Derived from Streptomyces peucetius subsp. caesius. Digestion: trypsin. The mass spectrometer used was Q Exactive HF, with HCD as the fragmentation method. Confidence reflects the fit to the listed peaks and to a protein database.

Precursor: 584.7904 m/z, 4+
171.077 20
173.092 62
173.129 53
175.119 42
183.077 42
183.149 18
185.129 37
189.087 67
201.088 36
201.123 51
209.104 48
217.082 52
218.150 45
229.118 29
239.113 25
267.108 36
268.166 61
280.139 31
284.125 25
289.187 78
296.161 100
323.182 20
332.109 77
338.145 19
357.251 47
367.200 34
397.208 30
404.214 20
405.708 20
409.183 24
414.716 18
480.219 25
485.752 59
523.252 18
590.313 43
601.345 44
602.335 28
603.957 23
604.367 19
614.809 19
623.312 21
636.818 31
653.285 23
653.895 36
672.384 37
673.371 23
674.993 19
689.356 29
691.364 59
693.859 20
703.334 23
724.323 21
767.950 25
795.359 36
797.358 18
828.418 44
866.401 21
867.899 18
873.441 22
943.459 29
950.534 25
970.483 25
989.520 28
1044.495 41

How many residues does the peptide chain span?
A total of 23 residues.

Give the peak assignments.
218.150	y2 +AK
289.187	y3 +A
404.214	y4 +D
590.313	y6 +SV
691.364	y7 +T
828.418	y8 +H
414.716	y8^2+
943.459	y9 +D
1044.495	y10 +T
614.809	y12^2+ +AL
603.957	y17^3+
674.993	y20^3+ +AAA
201.088	b2 +EA
201.123	y2-NH3
405.708	y8-H2O^2+
183.077	b2-H2O
296.161	b3-H2O
367.200	b4-H2O
173.092	a2
280.139	int(AAH)
338.145	int(AHE)
409.183	int(AAHE)

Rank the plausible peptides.
EALAAAHESLDALTDHTSVDAAK
How sure: almost certain

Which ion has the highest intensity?
Ion b3-H2O is the peak at m/z 296.161: the first 3 residues (EAL), charge 1+ after loss of water.

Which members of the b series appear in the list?
b2.

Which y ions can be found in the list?
y2, y3, y4, y6, y7, y8, y9, y10, y12, y17 and y20.